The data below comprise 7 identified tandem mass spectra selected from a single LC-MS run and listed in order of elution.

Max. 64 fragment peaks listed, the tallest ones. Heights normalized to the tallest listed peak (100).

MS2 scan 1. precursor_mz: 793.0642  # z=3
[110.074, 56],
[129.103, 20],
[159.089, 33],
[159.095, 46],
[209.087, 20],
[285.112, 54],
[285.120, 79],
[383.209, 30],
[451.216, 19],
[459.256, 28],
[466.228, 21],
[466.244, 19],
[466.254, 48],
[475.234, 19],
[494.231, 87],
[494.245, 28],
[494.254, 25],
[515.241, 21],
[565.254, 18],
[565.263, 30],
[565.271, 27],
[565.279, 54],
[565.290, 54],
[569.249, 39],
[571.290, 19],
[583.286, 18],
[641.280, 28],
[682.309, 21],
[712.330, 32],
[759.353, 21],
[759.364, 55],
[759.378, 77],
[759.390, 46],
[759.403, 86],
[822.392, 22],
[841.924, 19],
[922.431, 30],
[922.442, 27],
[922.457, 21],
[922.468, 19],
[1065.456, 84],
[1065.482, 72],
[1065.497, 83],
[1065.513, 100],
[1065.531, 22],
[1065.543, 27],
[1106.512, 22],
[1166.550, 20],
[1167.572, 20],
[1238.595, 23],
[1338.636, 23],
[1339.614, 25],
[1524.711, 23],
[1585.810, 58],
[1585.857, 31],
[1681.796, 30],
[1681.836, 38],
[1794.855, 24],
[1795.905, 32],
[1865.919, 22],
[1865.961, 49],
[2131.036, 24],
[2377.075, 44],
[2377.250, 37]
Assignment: EPVWAIGTGKTATPQQAQEVHE, probability 0.90
Precursor error: -0.1 ppm; Cleavages seen: 9 of 21; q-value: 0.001; Taxon: Homo sapiens; Order not fixed by the main ion series: E1-W4, G7-K10, T11-A12, P14-Q16, Q18-V20, H21-E22
Peak identities:
| m/z | ion |
|---|---|
| 285.120 | y(2) |
| 641.280 | y(5) |
| 712.330 | y(6) |
| 1065.497 | y(9) |
| 1166.550 | y(10) |
| 1338.636 | y(12) |
| 1681.796 | y(16) |
| 1865.919 | y(18) |
| 583.286 | b(5) |
| 494.245 | b(4)-H2O |
| 565.279 | b(5)-H2O |
| 383.209 | PVW internal |
| 110.074 | immonium H |
| 159.089 | immonium W |

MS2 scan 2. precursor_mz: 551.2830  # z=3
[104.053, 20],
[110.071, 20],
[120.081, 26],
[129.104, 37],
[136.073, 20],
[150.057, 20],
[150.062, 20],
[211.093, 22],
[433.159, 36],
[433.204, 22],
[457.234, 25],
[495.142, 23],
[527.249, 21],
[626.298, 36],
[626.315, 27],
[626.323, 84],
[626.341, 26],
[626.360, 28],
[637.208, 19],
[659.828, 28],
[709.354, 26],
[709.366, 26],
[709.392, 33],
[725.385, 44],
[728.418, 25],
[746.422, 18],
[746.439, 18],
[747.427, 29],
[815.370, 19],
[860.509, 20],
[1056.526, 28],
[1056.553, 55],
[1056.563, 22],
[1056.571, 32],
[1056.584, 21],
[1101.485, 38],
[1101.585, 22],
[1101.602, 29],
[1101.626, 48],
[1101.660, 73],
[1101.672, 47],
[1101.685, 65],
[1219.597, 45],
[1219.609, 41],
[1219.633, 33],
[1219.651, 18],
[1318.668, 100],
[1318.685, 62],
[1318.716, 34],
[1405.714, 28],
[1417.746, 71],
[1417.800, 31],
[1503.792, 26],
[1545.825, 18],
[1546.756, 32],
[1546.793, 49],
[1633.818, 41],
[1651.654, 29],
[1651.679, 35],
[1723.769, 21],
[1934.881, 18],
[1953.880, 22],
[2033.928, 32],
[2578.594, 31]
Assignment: KIKWGDAGAEYVVES, probability 0.90
Precursor error: +1.1 ppm; Cleavages seen: 6 of 14; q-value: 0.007; Taxon: Homo sapiens; Order not fixed by the main ion series: K1-D6, A7-E10
Peak identities:
| m/z | ion |
|---|---|
| 728.418 | b(6) |
| 1056.553 | b(10) |
| 1219.609 | b(11) |
| 1318.685 | b(12) |
| 1417.746 | b(13) |
| 709.366 | b(13)^2 |
| 1546.793 | b(14) |
| 136.073 | immonium Y |

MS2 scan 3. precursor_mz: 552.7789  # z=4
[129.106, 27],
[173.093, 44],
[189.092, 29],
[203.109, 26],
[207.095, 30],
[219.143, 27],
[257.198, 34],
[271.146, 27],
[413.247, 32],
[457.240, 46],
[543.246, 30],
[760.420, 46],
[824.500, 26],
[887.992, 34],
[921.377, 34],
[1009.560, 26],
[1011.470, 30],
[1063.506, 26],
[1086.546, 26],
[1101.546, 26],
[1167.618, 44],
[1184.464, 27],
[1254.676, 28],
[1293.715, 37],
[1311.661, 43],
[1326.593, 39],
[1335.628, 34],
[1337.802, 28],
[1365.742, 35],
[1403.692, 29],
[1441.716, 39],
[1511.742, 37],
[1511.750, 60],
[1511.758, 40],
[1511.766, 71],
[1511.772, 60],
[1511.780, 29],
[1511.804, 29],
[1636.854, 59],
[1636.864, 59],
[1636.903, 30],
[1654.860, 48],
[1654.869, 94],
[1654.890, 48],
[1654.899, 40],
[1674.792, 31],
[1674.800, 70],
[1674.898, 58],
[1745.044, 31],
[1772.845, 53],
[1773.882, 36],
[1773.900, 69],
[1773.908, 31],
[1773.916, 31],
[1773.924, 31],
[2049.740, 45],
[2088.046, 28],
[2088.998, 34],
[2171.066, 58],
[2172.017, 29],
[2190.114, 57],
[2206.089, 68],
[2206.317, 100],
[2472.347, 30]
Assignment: RDPSKIKWGDAGAEYVVEST, probability 0.90
Precursor error: +0.3 ppm; Cleavages seen: 8 of 19; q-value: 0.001; Taxon: Homo sapiens; Order not fixed by the main ion series: R1-K7, W8-A11, A13-E14, V17-E18
Peak identities:
| m/z | ion |
|---|---|
| 207.095 | y(2) |
| 413.247 | b(7)^2 |
| 1254.676 | b(11) |
| 1311.661 | b(12) |
| 1511.758 | b(14) |
| 1674.800 | b(15) |
| 1773.900 | b(16) |
| 2088.998 | b(19) |

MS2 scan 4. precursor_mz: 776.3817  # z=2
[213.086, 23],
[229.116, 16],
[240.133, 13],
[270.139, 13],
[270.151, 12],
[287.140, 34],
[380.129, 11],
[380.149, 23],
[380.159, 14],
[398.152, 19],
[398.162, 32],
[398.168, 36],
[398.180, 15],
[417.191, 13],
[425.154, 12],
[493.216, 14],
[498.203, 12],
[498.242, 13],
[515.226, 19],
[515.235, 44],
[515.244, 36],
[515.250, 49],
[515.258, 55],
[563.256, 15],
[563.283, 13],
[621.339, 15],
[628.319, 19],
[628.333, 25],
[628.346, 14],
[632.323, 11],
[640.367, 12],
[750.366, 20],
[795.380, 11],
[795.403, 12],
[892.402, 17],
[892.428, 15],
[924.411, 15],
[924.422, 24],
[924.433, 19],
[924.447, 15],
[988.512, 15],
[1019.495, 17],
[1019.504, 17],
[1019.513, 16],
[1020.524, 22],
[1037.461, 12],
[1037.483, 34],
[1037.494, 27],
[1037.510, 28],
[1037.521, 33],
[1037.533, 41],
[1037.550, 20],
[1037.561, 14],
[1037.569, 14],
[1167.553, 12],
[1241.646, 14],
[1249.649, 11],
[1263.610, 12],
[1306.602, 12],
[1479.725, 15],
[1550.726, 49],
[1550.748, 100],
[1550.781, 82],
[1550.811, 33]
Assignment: SSLEKSYELPDGQV, probability 0.90
Precursor error: +1.6 ppm; Cleavages seen: 6 of 13; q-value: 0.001; Order not fixed by the main ion series: S1-E4, K5-S6, P10-G12, Q13-V14
Peak identities:
| m/z | ion |
|---|---|
| 515.244 | y(5) |
| 628.333 | y(6) |
| 417.191 | b(4) |
| 632.323 | b(6) |
| 795.380 | b(7) |
| 924.433 | b(8) |
| 1037.510 | b(9) |
| 1306.602 | b(12) |
| 229.116 | y(2)-NH3 |
| 1019.504 | b(9)-H2O |

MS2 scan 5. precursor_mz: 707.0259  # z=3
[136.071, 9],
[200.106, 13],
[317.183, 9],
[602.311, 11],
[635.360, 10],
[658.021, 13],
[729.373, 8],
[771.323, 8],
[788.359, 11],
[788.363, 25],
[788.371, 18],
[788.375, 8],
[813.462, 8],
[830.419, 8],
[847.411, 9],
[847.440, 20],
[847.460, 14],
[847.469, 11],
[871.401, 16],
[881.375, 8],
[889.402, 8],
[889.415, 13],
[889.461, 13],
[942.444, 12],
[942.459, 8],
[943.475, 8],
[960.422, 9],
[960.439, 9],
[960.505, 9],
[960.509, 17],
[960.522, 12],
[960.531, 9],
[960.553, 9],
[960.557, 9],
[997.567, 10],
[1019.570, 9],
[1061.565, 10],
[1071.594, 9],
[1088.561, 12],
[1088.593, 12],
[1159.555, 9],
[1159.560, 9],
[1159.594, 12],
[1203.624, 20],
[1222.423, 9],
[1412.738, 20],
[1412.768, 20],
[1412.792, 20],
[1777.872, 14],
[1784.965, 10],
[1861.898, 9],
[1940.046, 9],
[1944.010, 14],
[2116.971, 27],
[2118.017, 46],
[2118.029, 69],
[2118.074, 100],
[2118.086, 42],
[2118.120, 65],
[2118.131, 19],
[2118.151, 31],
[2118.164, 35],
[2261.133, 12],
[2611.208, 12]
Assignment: RSWTAADTAAQITQRKWE, probability 0.90
Precursor error: -2.3 ppm; Cleavages seen: 7 of 17; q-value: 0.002; Taxon: Homo sapiens; Order not fixed by the main ion series: R1-A5, A6-D7, T13-E18
Peak identities:
| m/z | ion |
|---|---|
| 847.440 | y(6) |
| 960.522 | y(7) |
| 1088.593 | y(8) |
| 602.311 | b(5) |
| 788.371 | b(7) |
| 889.415 | b(8) |
| 960.439 | b(9) |
| 1159.555 | b(11) |
| 729.373 | y(5)-NH3 |
| 830.419 | y(6)-NH3 |
| 871.401 | b(8)-H2O |
| 942.444 | b(9)-H2O |

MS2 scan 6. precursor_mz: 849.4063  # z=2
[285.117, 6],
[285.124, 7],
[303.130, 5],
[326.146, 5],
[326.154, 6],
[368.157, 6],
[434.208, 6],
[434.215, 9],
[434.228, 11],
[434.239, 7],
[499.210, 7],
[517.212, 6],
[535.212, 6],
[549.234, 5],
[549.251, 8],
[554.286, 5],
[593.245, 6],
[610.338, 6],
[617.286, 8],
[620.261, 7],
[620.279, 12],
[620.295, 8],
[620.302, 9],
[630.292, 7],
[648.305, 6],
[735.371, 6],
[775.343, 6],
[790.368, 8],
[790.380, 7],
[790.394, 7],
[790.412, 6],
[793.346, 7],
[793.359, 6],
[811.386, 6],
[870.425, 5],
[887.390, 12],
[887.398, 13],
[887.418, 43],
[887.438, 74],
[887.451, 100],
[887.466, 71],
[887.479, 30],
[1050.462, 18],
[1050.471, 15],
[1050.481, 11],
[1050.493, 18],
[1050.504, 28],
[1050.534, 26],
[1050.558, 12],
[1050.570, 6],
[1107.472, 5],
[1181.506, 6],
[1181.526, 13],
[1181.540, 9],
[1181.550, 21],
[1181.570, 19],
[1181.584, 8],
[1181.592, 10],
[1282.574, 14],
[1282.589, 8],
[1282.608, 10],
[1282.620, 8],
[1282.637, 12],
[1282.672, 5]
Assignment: LSGGTTMYPGIADRMQ, probability 0.99
Precursor error: +4.0 ppm; Cleavages seen: 8 of 15; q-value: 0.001; Order not fixed by the main ion series: L1-T5, G10-I11, R14-Q16
Peak identities:
| m/z | ion |
|---|---|
| 434.215 | y(3) |
| 549.251 | y(4) |
| 620.279 | y(5) |
| 790.394 | y(7) |
| 887.438 | y(8) |
| 1050.504 | y(9) |
| 1181.540 | y(10) |
| 1282.589 | y(11) |
| 648.305 | b(7) |
| 870.425 | y(8)-NH3 |
| 630.292 | b(7)-H2O |
| 793.359 | b(8)-H2O |
| 620.302 | a(7) |
| 303.130 | SGGT internal |

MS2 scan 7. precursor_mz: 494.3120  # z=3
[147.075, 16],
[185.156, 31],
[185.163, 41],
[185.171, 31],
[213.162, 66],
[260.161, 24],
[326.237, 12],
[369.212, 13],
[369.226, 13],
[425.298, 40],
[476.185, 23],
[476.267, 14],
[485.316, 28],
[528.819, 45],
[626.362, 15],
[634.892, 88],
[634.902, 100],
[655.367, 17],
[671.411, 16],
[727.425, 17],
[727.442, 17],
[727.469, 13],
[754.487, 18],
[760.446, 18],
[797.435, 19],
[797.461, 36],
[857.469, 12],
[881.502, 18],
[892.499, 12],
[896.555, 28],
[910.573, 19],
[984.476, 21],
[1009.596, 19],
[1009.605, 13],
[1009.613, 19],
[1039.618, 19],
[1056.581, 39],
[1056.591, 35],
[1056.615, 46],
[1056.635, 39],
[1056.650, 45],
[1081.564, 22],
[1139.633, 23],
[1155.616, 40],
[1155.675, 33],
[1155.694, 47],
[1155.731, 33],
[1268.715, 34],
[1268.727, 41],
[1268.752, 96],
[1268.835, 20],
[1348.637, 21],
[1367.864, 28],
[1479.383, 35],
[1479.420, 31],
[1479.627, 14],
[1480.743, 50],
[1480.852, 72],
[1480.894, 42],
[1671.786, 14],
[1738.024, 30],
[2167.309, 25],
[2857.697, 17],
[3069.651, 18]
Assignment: IVLVGGSTRIPKIQ, probability 0.99
Precursor error: +0.3 ppm; Cleavages seen: 8 of 13; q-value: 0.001; Order not fixed by the main ion series: G5-T8, R9-I10, P11-K12
Peak identities:
| m/z | ion |
|---|---|
| 147.075 | y(1) |
| 260.161 | y(2) |
| 485.316 | y(4) |
| 754.487 | y(6) |
| 1056.615 | y(10) |
| 528.819 | y(10)^2 |
| 1155.675 | y(11) |
| 1268.752 | y(12) |
| 634.892 | y(12)^2 |
| 1367.864 | y(13) |
| 213.162 | b(2) |
| 727.442 | b(8) |
| 185.163 | a(2) |

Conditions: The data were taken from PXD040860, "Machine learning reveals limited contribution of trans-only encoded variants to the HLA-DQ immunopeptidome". Species sampled: Homo sapiens. HLA-DQ-bound peptides were purified with an HLA-DQ-specific antibody from 16 HLA-homozygous B lymphoblastoid cell lines covering 14 frequent HLA-DQ molecules. The data were used to train and evaluate a peptide presentation predictor and to test whether trans-only HLA-DQ alpha/beta variants contribute to the HLA-DQ immunopeptidome. Each cell line's eluate was fractionated by reversed-phase HPLC, and each fraction was run separately. Recorded for this sample: run type: fraction series; strain: IHW09052; material: HLA-homozygous B lymphoblastoid cells; medium: RPMI with 15% fetal bovine serum and sodium pyruvate; extract: HLA-DQ-bound peptides (SPVL3 antibody affinity eluate); fraction: RP-HPLC fraction 21. These peptides were analyzed without prior protease digestion. The instrument used was TripleTOF 5600.